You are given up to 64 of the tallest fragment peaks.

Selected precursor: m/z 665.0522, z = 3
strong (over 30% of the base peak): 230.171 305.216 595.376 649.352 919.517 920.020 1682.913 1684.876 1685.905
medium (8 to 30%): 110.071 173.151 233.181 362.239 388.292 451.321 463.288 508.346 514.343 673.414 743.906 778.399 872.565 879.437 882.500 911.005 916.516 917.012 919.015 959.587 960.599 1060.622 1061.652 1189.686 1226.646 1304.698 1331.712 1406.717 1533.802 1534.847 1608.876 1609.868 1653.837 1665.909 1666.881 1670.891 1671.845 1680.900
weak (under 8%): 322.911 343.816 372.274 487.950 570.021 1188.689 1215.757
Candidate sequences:
1. [TMTpro]-GTADETSK[TMTpro]SGK[TMTpro] (confidence 99%)
Modified residues: a TMTpro tag on the N-terminus, a TMTpro tag on K8 and a TMTpro tag on K11; Formula: C66[13C]21H148N16[15N]6O29; Share of listed intensity explained: 23%; Cleavages seen: 9 of 10; From protein: AP-2 complex subunit mu (Ap2m1, P84091); Protein's organism: Mus musculus
Fragment matches: 451.32 -> y1 +K[TMTpro] | 508.35 -> y2 +G | 595.38 -> y3 +S | 514.34 -> y4^2+ +K[TMTpro] | 1215.76 -> y6 +TS | 362.24 -> b1 +[TMTpro]-G | 463.29 -> b2 +T | 649.35 -> b4 +AD | 778.40 -> b5 +E | 879.44 -> b6 +T | 305.22 -> whole tag

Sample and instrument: In terms of species, the sample is from Mus musculus. Sample details: material: medial prefrontal cortex. The peptides result from digestion with trypsin. The mass spectrometer was Orbitrap Fusion Lumos.